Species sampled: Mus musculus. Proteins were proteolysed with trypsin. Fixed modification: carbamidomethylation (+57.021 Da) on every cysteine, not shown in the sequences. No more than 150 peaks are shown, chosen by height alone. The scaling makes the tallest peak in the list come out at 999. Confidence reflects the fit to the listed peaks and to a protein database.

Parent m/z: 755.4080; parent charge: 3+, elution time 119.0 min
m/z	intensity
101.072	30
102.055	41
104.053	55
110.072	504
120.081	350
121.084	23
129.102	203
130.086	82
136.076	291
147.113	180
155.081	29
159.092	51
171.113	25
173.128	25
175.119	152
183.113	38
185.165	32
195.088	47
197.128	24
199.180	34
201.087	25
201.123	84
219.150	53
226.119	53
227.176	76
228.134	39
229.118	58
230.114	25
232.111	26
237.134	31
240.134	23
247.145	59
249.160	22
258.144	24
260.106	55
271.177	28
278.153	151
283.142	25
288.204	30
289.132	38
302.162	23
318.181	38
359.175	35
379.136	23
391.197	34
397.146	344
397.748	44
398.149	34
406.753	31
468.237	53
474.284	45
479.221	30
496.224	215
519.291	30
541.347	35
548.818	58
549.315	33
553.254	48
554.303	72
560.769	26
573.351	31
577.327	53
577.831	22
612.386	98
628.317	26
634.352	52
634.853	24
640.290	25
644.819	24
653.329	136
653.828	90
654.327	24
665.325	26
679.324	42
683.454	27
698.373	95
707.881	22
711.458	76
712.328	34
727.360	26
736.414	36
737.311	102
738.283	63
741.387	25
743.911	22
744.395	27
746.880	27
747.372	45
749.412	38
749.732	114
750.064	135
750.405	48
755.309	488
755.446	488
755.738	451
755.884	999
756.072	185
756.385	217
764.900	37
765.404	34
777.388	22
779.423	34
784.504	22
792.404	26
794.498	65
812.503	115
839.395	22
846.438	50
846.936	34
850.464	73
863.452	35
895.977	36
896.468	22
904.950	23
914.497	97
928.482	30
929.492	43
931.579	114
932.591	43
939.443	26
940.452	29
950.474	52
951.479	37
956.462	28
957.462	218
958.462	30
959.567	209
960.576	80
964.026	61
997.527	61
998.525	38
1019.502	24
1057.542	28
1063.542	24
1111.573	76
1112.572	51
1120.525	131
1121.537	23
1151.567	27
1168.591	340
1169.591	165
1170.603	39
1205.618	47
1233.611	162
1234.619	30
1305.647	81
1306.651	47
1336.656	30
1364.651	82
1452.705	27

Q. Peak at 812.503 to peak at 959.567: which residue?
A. Spacing 147.064 -> phenylalanine (F), residue mass 147.068.

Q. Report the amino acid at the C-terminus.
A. R, arginine.

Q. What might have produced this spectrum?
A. RVATLAVTFHGNFNYVWLR
Confidence: very high
Not ruled out: none in contention

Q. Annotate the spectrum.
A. [(175.119, "y1"), (288.204, "y2"), (474.284, "y3"), (573.351, "y4"), (736.414, "y5"), (850.464, "y6"), (997.527, "y7"), (1111.573, "y8"), (1168.591, "y9"), (1305.647, "y10"), (653.329, "y10 2+"), (1452.705, "y11"), (777.388, "y12 2+"), (541.347, "b5"), (271.177, "b5 2+"), (612.386, "b6"), (711.458, "b7"), (812.503, "b8"), (406.753, "b8 2+"), (959.567, "b9"), (548.818, "b10 2+"), (577.327, "b11 2+"), (634.352, "b12 2+"), (707.881, "b13 2+"), (764.900, "b14 2+"), (846.438, "b15 2+"), (895.977, "b16 2+"), (1151.567, "y9-NH3"), (644.819, "y10-NH3 2+"), (120.081, "b2-NH3 2+"), (794.498, "b8-H2O"), (397.748, "b8-H2O 2+"), (683.454, "a7"), (784.504, "a8"), (931.579, "a9"), (749.412, "prec-H2O 3+"), (749.732, "prec-NH3 3+"), (171.113, "internal VA"), (173.128, "internal VT-CO"), (183.113, "internal VT-H2O"), (195.088, "internal HG"), (201.123, "internal VT"), (110.072, "imm(H)"), (136.076, "imm(Y)"), (159.092, "imm(W)"), (549.315, "b10 2+ M+1"), (577.831, "b11 2+ M+1"), (634.853, "b12 2+ M+1"), (653.828, "y10 2+ M+1"), (654.327, "y10 2+ M+2"), (750.064, "prec-NH3 3+ M+1"), (750.405, "prec-NH3 3+ M+2"), (765.404, "b14 2+ M+1"), (846.936, "b15 2+ M+1"), (932.591, "a9 M+1"), (960.576, "b9 M+1"), (998.525, "y7 M+1"), (1112.572, "y8 M+1"), (1169.591, "y9 M+1"), (1170.603, "y9 M+2"), (1306.651, "y10 M+1")]

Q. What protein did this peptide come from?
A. Mpv17-like protein (Mpv17l, Q99MS3), residues 50 to 68.

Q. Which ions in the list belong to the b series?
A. b5, b6, b7, b8, b9, b10, b11, b12, b13, b14, b15 and b16.

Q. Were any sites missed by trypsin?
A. 1 in total, after R1.